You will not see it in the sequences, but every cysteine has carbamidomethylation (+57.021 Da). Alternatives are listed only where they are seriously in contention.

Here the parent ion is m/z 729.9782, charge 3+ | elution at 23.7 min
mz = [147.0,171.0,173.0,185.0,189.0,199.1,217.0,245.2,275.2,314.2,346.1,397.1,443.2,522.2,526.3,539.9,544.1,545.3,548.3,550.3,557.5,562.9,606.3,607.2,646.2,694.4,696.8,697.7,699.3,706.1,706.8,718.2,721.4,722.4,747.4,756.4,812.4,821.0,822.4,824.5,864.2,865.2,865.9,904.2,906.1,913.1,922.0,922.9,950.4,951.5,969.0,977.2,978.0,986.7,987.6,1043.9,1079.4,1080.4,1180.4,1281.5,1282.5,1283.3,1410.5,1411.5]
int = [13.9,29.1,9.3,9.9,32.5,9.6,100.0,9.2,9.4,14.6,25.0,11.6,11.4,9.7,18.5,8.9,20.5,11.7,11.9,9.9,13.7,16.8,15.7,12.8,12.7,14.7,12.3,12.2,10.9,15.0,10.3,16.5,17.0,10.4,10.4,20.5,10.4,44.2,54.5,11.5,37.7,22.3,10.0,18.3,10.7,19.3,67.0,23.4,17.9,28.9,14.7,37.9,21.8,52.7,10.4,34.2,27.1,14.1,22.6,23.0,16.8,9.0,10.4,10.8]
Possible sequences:
1. TDEN(deam)SETETTEQTDTETKK (0.98)
PTMs: deamidation on N4
Molecular formula: C85H138N22O45
Theoretical neutral mass: 2186.9186 Da
Precursor mass error: -2.7 ppm
Explained intensity: 55%
Cleavages seen: 16 of 18
Protein's organism: Filifactor alocis
Neutral mass: 2186.913 Da
Order not shown by the fragments: T15-T17
Peak assignments:
147.0 → y1
189.0 → a2
217.0 → b2
275.2 → y2
346.1 → b3
606.3 → y5
706.1 → y12(2+)
721.4 → y6
722.4 → y6 M+1
747.4 → y13-H2O(2+)
756.4 → y13(2+)
821.0 → y14(2+)
822.4 → y7
864.2 → y15(2+)
922.0 → y16(2+)
950.4 → y8
986.7 → y17(2+)
1043.9 → y18(2+)
1079.4 → y9
1080.4 → y9 M+1
1180.4 → y10
1281.5 → y11
1282.5 → y11 M+1
1410.5 → y12
1411.5 → y12 M+1

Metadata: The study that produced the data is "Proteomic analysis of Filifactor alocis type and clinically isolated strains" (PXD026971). The sample derives from Filifactor alocis. Experimental condition: material: cells; medium: fastidious anaerobe agar; time: 3 days; extract: tryptic digest (PreOmics iST). The proteins underwent trypsin digestion. Setup: Orbitrap Fusion, HCD. Low-resolution MS/MS; allow 0.5 m/z on fragment masses.